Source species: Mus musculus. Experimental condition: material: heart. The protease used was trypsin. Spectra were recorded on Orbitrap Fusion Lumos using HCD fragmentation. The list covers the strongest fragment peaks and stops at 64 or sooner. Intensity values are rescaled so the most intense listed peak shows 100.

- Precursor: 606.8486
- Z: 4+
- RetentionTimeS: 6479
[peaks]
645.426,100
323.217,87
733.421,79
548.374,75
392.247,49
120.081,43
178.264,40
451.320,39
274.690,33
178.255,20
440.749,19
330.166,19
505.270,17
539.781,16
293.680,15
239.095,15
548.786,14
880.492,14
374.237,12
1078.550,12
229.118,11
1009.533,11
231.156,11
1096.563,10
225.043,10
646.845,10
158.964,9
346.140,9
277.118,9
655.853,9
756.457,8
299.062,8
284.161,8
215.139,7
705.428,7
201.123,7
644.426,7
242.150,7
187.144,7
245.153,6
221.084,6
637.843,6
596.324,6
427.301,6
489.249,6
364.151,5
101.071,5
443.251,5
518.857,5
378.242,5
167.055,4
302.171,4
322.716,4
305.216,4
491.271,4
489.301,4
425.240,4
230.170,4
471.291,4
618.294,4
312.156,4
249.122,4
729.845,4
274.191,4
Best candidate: [+304.2071]-SPPFFESLTLDLQPPK[+304.2071], very high, 99%
Mods: a TMTpro tag on the N-terminus and a TMTpro tag on K16
Formula: C102[13C]14H180N20[15N]4O31
Intensity explained: 70%
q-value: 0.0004
Organism: Mus musculus
Observed mass: 2423.365 Da
Stretches of unproven order: P3-F4, L8-Q13
Identified fragments:
ion	m/z
immonium Q	101.071
immonium F	120.081
LT-CO internal	187.144
SL internal	201.123
LT internal	215.139
LD internal	229.118
LQ internal	242.150
FE-CO internal	249.122
y2²⁺	274.690
FE internal	277.118
SLT-H2O internal	284.161
SLT internal	302.171
cleaved tag	305.216
ESL-H2O internal	312.156
y3²⁺	323.217
ESL internal	330.166
FES-H2O internal	346.140
FES internal	364.151
b1	392.247
LTLD internal	443.251
y1	451.320
b2-H2O	471.291
PPFF internal	489.249
b2	489.301
y2	548.374
PPFFE internal	618.294
y3	645.426
a4	705.428
b4	733.421
y4-NH3	756.457
b5	880.492
b6	1009.533
b7-H2O	1078.550
b7	1096.563